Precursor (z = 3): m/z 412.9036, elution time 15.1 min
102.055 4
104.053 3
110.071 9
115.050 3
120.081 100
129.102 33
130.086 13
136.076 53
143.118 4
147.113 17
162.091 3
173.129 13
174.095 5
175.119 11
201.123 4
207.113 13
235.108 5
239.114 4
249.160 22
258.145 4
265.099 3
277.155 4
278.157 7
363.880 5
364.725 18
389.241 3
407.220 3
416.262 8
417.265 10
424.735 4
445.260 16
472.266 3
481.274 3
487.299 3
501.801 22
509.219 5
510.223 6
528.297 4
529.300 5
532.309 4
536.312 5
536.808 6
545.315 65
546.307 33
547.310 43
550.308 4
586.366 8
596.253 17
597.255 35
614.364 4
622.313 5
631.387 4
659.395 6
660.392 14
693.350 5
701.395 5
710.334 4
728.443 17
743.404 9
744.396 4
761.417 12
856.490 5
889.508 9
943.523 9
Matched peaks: 147.113: y1 +K, 389.241: y3 +IE, 761.417: y6 +TRD, 889.508: y7 +K, 445.260: y7²⁺, 501.801: y8²⁺ +L, 545.315: y9²⁺ +S, 363.880: y9³⁺, 235.108: b2 +FS, 424.735: b7²⁺, 481.274: b8²⁺ +I, 129.102: y1-H2O, 130.086: y1-NH3, 258.145: y2-H2O, 743.404: y6-H2O, 744.396: y6-NH3, 536.312: y9-H2O²⁺, 536.808: y9-NH3²⁺, 207.113: a2, 173.129: int(SL-CO), 201.123: int(SL), 102.055: E immonium, 120.081: F immonium
Proposed peptide: FSLKTRDIEK
Estimated confidence: confident, 99%
Other contenders: -
Modified residues: none
Theoretical neutral mass: 1235.6874 Da
Matched intensity: 47%
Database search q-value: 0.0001
Source protein: Uncharacterized protein (Amuc_1188, B2URC8)
Species: Akkermansia muciniphila
Neutral mass: 1235.689 Da

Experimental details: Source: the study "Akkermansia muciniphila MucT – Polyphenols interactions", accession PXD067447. This sample is of Akkermansia muciniphila ATCC BAA-835 origin. Experimental condition: strain: MucT (ATCC BAA-835); material: cells; medium: basal medium; treatment: vehicle control; time: 21 h. Digest: trypsin. Fragmentation by HCD; spectra measured on Orbitrap Exploris 480.